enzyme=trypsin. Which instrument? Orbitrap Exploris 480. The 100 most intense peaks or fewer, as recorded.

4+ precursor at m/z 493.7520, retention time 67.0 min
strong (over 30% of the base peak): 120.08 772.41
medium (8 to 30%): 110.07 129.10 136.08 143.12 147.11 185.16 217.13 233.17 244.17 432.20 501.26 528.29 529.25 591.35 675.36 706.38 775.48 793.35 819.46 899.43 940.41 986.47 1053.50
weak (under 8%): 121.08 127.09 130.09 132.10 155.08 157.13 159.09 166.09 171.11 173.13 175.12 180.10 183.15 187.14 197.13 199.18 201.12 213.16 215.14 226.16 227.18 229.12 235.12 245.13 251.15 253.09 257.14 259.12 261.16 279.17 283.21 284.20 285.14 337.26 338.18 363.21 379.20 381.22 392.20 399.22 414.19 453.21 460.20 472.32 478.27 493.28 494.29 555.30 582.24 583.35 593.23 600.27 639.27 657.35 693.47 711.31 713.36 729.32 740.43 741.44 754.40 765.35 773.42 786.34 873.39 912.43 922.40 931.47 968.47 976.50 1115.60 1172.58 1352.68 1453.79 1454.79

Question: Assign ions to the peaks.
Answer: 147.11 y1, 244.17 y2, 381.22 y3, 528.29 y4, 675.36 y5, 338.18 y5^2, 772.41 y6, 976.50 y8, 261.16 b2, 713.36 b6, 899.43 b8, 1053.50 b10, 129.10 y1-18, 130.09 y1-17, 226.16 y2-18, 363.21 y3-18, 233.17 a2, 392.20 int FPF, 432.20 int FFH, 453.21 int SLHD, 529.25 int PFFH, 110.07 H immonium, 120.08 F immonium, 121.08 F immonium 13C, 773.42 y6 13C

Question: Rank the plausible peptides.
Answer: LFSLHDEGPGFPFFHPK (0.90)

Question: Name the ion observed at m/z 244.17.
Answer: m/z 244.17 represents y2, namely the last 2 residues (PK), charge 1+.

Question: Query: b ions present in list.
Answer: b2, b6, b8 and b10.

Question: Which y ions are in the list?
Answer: y1, y2, y3, y4, y5, y6 and y8.

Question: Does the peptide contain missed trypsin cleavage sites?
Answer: None were missed.